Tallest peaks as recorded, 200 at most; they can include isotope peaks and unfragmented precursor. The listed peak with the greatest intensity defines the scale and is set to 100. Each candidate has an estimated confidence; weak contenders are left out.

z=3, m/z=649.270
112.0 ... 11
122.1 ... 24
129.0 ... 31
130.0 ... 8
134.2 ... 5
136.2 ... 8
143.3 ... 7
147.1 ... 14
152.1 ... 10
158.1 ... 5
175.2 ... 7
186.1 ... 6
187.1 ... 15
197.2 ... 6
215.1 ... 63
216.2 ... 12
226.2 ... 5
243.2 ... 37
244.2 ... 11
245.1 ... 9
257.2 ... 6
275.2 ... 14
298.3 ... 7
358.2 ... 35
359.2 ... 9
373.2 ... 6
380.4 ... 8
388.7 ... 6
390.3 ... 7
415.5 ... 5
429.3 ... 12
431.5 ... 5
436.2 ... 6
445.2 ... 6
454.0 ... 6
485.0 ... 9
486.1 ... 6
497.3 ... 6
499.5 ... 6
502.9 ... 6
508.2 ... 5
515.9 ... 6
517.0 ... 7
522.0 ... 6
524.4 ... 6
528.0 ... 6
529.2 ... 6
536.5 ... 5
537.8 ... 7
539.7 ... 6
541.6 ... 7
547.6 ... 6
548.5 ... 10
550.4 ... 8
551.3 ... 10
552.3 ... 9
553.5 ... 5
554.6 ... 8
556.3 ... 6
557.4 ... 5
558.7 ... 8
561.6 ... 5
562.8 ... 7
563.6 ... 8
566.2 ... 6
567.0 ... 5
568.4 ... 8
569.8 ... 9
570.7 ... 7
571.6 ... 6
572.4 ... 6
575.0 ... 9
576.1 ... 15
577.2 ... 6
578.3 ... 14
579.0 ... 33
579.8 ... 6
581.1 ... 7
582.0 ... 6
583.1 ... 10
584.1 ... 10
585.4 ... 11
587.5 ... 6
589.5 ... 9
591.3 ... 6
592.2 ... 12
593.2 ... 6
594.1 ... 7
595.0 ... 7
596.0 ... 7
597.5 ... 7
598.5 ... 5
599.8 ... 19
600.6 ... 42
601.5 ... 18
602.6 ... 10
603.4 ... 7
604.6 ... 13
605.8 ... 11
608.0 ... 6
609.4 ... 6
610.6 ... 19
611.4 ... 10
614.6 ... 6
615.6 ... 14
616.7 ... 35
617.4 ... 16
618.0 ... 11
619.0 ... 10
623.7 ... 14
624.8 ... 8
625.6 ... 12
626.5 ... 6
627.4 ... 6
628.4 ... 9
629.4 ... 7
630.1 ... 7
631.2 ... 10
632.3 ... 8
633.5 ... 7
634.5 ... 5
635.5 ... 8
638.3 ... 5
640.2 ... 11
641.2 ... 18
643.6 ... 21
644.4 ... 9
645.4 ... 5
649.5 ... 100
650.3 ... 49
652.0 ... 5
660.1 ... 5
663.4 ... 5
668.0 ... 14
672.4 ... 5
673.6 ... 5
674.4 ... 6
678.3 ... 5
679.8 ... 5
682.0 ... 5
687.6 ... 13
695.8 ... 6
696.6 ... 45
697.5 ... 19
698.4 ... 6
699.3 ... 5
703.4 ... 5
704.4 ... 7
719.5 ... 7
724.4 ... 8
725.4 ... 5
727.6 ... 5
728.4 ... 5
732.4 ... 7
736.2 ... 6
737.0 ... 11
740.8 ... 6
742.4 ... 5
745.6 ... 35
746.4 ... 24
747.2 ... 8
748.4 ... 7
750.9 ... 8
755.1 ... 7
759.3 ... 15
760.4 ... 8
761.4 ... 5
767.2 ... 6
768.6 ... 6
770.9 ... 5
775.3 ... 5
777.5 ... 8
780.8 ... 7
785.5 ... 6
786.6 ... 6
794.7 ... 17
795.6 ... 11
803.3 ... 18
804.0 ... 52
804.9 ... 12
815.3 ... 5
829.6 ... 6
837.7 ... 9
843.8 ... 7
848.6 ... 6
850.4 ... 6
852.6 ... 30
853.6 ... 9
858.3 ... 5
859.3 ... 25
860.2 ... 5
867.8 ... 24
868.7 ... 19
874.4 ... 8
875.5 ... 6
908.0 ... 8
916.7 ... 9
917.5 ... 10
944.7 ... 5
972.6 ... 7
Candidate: IEDVGSDEEDDS(ph)GKDKK [almost certain]
Modifications: phosphorylation on S12; Elemental formula: C74H121N20O39P; Share of listed intensity explained: 17%; Order not fixed by the main ion series: I1-E2, G5-D11, S12-K14
What each peak is: y1 147.1, a2 215.1, b2-NH3 226.2, b2 243.2, y2 275.2, b3 358.2, b3 13C 359.2, y3 390.3, y7(2+) or a4 429.3, p-H3PO4(3+) 616.7, p-H2O(3+) 643.6, y13-H3PO4(2+) 696.6, y6 742.4, y13(2+) 745.6, y15(2+) 852.6

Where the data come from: The analysed material came from Homo sapiens. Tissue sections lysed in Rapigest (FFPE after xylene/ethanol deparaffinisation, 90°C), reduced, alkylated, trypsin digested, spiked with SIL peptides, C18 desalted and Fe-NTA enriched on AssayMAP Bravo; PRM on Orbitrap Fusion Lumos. Sample details: material: formalin-fixed paraffin-embedded brain tissue; clinical group: normal brain. What were the spectra measured on? Orbitrap Fusion Lumos. Fragment masses are of low resolution, good to about 0.5 m/z.